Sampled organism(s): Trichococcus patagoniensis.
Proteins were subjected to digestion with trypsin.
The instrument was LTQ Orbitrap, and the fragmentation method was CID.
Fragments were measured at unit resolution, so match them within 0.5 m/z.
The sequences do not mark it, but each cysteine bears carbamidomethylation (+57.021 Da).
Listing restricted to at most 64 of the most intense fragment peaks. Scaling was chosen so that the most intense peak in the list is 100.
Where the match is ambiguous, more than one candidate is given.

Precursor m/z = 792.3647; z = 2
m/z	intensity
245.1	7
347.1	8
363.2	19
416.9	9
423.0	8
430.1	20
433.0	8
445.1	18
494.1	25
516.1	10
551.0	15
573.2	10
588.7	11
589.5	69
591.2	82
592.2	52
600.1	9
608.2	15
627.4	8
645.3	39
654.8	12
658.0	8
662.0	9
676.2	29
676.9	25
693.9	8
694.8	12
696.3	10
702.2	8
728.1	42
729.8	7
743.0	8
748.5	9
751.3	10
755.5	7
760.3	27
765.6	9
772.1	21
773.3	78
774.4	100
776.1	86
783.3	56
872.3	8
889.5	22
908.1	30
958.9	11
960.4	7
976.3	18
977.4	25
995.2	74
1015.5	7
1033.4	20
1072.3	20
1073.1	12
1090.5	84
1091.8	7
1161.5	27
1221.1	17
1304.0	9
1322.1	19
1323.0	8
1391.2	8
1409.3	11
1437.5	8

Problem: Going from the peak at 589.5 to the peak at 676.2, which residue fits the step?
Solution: Measured gap 86.7 versus residue mass 87.0: a match to serine (S).

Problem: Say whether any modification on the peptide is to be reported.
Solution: Yes. To be listed: oxidation on M4.

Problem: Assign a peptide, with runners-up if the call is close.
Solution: GAFM[+15.9949]AGGSVNSPETSR
Chance of being right: 0.99
Other possibilities: none close

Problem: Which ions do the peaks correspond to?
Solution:
y2-NH3: 245.1
y3: 363.2
b4: 423.0
y8 2+: 445.1
b5: 494.1
b6: 551.0
y5: 589.5
b7: 608.2
y13 2+: 654.8
y6: 676.2
y14 2+: 728.1
y7-NH3: 773.3
p-H2O 2+: 783.3
y8-NH3: 872.3
y8: 889.5
y9: 976.3
b11-H2O: 977.4
b11: 995.2
y10-H2O: 1015.5
y10: 1033.4
y11: 1090.5
y12: 1161.5
y14-H2O: 1437.5

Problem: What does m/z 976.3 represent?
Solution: Peak m/z 976.3 -> y9: the last 9 residues (SVNSPETSR), charge 1+.